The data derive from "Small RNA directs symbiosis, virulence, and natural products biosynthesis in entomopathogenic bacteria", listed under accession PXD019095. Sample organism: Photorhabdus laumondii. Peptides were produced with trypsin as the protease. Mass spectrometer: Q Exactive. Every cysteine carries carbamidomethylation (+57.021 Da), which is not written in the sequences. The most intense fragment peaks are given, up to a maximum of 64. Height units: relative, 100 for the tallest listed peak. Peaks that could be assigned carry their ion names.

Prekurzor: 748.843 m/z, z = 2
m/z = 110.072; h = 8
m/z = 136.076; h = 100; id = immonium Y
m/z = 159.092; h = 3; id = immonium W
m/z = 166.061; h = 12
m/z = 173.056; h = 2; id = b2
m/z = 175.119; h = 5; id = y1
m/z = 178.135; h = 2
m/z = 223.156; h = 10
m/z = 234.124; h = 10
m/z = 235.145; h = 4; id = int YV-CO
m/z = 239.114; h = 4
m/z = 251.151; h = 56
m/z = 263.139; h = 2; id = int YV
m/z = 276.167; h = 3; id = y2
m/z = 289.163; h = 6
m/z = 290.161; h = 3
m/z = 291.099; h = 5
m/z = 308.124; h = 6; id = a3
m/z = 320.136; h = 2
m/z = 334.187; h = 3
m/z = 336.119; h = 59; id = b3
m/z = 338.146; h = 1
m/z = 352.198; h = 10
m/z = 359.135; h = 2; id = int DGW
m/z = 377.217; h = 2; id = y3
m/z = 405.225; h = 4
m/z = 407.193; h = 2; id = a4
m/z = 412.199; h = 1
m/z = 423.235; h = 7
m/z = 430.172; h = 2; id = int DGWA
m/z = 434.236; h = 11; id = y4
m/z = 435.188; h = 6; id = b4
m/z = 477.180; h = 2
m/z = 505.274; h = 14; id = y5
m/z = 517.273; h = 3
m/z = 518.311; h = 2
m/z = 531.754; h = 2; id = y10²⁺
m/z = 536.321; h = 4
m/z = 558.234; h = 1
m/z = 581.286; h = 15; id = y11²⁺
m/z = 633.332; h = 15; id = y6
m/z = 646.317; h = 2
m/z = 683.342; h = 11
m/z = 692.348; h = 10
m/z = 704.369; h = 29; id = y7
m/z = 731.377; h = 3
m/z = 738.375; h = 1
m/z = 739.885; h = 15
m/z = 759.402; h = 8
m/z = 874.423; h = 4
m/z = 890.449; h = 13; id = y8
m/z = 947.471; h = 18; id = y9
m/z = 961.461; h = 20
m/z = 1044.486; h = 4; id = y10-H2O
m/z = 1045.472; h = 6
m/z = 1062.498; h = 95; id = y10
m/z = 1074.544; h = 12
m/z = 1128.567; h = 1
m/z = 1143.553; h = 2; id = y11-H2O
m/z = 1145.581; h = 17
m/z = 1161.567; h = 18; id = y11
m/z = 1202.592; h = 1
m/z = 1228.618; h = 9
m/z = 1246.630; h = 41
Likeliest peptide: DGYVDGWAQAGTTR [99%]
Mods: none
Elemental formula: C64H93N19O23
Calculated mass: 1495.6692 Da
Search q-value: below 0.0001
Organism: Photorhabdus laumondii
Observed mass: 1495.671 Da
Further peaks fit a co-eluting peptide: LHTAISDLEVENR (2+, m/z 748.89): b2 251.151, y2 289.163, b3 352.198, b4 423.235, y4 517.273, b5 536.321, y5 646.317, b7 738.375, y6 759.402, y7 874.423, y8 961.461, y9 1074.544, y10 1145.581, y11 1246.630